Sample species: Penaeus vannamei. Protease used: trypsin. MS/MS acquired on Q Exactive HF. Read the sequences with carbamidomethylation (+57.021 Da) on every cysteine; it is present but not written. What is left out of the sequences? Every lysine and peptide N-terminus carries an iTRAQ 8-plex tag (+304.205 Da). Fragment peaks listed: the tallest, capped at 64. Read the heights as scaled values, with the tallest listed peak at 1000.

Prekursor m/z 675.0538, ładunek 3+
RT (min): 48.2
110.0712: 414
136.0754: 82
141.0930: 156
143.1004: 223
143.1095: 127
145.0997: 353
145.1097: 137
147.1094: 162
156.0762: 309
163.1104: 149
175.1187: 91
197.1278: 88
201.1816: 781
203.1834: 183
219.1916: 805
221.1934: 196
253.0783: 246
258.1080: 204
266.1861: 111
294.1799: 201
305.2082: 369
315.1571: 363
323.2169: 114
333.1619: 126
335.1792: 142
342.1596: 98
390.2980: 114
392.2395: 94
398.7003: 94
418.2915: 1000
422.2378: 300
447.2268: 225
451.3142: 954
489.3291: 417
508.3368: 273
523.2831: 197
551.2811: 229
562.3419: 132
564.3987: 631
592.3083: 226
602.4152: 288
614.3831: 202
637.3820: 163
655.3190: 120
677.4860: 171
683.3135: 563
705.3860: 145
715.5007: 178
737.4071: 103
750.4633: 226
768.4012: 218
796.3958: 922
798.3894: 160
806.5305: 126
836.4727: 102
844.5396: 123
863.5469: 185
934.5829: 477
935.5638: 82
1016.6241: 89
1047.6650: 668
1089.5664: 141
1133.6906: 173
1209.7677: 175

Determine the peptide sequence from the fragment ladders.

A precursor at m/z 675.0538 with charge 3+ means a neutral mass of 2022.140 Da.

We read the y series from the C-terminus, starting from water plus a proton (19.018):
y1 451.3142: +432.2964 = K(+304.21)
y2 564.3987: +113.0845 = L/I
y3 677.4860: +113.0873 = L/I
y4 806.5305: +129.0445 = E
y5 934.5829: +128.0524 = Q
Interval from the last y ion to the full peptide (MH+): 1088.56 = residues left unassigned

b fragments, read from the N-terminus, starting with one proton (1.007):
b1 392.2395: +391.2322 = S with the terminal +304.21
b2 523.2831: +131.0436 = M
b3 683.3135: +160.0304 = C(+57.02)
b4 796.3958: +113.0823 = L/I
b? 1089.5664: +293.1706 = a gap consistent with H + R

Putting the steps together: SMCL<gap 293.1706>QELLK. This is not a full sequence. L is written for L/I.

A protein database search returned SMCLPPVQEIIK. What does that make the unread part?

The gap of 293.1706 is PPV, calculated 293.174.
Its calculated mass is 2022.147 Da, and the precursor gives 2022.140.

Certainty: near certain
Ions assigned: 294.1799 int. PPV, 392.2395 b1, 422.2378 int. PPVQ, 451.3142 y1, 523.2831 b2, 551.2811 int. PPVQE, 564.3987 y2, 614.3831 y8²⁺, 655.3190 a3, 677.4860 y3, 683.3135 b3, 768.4012 a4, 796.3958 b4, 806.5305 y4, 934.5829 y5, 1016.6241 y6-NH3, 1089.5664 b7